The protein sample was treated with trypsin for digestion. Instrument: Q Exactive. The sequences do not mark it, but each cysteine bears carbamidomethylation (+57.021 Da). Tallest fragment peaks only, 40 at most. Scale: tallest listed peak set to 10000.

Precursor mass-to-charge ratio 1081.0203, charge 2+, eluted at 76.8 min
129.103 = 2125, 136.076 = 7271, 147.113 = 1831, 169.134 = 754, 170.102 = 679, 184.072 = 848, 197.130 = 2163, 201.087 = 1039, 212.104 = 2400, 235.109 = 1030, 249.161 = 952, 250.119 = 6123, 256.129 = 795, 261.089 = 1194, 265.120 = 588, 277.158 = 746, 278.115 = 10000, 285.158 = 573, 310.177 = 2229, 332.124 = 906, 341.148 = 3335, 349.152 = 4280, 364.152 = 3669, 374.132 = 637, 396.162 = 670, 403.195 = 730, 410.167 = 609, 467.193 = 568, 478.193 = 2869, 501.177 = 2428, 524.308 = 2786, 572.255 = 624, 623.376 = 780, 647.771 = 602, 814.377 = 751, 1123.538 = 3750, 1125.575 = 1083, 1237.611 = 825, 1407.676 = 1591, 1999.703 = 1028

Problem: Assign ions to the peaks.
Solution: 147.113 = y1; 310.177 = y2; 524.308 = y4; 623.376 = y5; 1123.538 = y9; 1407.676 = y12; 278.115 = b2; 349.152 = b3; 478.193 = b4; 129.103 = y1-H2O; 261.089 = b2-NH3; 332.124 = b3-NH3; 250.119 = a2; 201.087 = int(AE); 212.104 = int(NP); 235.109 = int(YA); 249.161 = int(YL-CO); 277.158 = int(YL); 285.158 = int(GLN); 341.148 = int(PNE); 364.152 = int(YAE); 501.177 = int(PNEC); 136.076 = imm. Y

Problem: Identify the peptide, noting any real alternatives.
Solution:
  NYAEYLGLNPNECVTLYK	99%

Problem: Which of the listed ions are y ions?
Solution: y1, y2, y4, y5, y9 and y12.

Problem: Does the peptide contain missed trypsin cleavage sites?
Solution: The peptide contains none.

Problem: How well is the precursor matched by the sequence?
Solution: From the calculated m/z, 1081.0172, an error of +2.9 ppm follows.

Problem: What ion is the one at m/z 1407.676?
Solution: Ion: y12. m/z: 1407.676. Corresponds to the last 12 residues (GLNPNECVTLYK), charge 1+.